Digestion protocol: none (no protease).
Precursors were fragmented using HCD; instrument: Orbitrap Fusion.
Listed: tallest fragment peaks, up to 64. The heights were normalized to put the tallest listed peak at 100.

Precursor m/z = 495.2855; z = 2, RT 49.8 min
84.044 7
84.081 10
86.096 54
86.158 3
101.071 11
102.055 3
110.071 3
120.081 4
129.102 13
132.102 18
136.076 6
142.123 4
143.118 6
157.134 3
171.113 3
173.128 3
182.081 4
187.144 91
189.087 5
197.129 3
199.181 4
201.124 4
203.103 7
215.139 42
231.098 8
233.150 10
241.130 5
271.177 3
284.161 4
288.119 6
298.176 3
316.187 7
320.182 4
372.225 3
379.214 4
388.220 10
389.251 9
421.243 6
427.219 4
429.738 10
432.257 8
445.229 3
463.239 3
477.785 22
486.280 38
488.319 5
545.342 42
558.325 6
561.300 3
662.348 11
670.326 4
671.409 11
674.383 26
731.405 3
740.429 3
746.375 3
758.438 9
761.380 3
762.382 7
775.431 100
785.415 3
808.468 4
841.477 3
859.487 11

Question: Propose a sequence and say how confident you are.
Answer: TLTEGVTRL
How sure: 0.99
Next best: none found

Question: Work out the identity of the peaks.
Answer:
132.102: y1
389.251: y3
488.319: y4
545.342: y5
674.383: y6
775.431: y7
388.220: y7 2+
215.139: b2
316.187: b3
445.229: b4
429.738: b8 2+
271.177: y2-NH3
372.225: y3-NH3
379.214: y7-H2O 2+
197.129: b2-H2O
298.176: b3-H2O
427.219: b4-H2O
187.144: a2
486.280: prec-H2O 2+
173.128: internal-VT-CO
201.124: internal-VT
203.103: internal-TE-CO
231.098: internal-TE
288.119: internal-TEG
84.044: immonium E-H2O
86.096: immonium L/I
102.055: immonium E